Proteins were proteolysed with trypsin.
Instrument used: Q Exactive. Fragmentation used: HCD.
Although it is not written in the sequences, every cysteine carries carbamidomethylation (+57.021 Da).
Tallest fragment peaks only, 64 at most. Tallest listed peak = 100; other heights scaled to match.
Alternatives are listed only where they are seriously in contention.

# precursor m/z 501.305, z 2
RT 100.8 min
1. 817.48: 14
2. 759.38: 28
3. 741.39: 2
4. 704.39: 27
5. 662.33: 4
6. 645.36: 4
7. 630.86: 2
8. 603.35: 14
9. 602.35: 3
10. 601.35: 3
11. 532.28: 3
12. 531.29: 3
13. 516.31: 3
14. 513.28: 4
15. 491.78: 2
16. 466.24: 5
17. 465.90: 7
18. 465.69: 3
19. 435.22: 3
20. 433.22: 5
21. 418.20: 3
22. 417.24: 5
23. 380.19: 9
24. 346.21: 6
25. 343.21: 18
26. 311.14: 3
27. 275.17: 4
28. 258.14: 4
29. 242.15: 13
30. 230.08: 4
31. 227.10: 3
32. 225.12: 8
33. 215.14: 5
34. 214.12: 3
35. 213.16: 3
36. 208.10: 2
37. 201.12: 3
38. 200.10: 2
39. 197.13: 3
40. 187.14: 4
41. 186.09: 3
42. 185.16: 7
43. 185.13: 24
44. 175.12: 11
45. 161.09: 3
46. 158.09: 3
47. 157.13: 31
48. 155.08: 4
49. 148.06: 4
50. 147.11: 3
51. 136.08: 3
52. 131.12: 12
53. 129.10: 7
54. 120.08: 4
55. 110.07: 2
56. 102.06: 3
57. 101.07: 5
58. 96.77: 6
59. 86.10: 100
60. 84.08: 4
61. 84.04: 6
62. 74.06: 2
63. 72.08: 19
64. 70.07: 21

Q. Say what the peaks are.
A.
ion	m/z
immonium V	72.08
immonium T	74.06
immonium Q-NH3	84.04
immonium K-NH3	84.08
immonium L/I	86.10
immonium Q	101.07
y1-H2O	129.10
y1	147.11
a2	157.13
b2	185.13
int. IT-CO	187.14
int. IT-H2O	197.13
int. AQ	200.10
int. IT	215.14
int. VAA	242.15
y2-NH3	258.14
y2	275.17
y3	346.21
y4	417.24
y5	516.31
y6	603.35
y7	704.39
y8	817.48

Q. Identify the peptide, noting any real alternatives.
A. ALITSVAAQK (99%)

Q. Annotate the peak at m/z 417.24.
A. The signal at m/z 417.24 is annotated y4: the last 4 residues (AAQK), charge 1+.